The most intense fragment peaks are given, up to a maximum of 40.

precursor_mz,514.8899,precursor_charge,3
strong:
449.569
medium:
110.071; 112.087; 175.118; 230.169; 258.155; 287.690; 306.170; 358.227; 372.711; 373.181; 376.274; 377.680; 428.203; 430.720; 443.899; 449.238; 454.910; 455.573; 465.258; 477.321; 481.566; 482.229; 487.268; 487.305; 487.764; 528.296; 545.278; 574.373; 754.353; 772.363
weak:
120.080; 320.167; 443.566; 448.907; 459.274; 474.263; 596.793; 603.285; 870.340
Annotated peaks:
  175.118 y_1 +R
  358.227 b_2 +(tmt)-AG
  487.268 b_3 +E
  372.711 b_5^2 +TR
  258.155 y_2-H3PO4
  373.181 y_3-H3PO4
  487.764 b_7-H3PO4^2
  545.278 b_8-H3PO4^2
  459.274 a_3
  482.229 parent-H3PO4^3
  112.087 imm(R-NH3)
  120.080 imm(F)
  230.169 tag ion
Likeliest peptide: (tmt)-AGETRFT(ph)DT(ph)R
How sure: high, 90%
Other contenders: (tmt)-AGET(ph)RFTDT(ph)R - very low, 10%
These differ only in where the modification sits.
Mods: a TMT 6/10/11-plex tag on the N-terminus, phosphorylation on T7 and phosphorylation on T9
Formula: C55[13C]4H98N17[15N]O26P2
Calculated monoisotopic mass: 1541.6479 Da
Bonds covered: 4 of 9

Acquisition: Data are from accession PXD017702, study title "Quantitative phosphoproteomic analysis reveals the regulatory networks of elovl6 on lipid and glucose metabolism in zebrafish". Sampled organism(s): Danio rerio. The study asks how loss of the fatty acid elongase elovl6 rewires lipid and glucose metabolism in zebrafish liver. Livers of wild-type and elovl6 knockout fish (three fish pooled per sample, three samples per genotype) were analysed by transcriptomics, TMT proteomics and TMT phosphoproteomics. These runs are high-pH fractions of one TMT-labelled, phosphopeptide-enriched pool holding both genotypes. Sample conditions: material: liver; extract: IMAC phosphopeptide enrichment; tmt mix: wild type and elovl6 knockout livers. Digestion was done with trypsin. Mass spectrometer: Q Exactive Plus. Fragmentation method: HCD.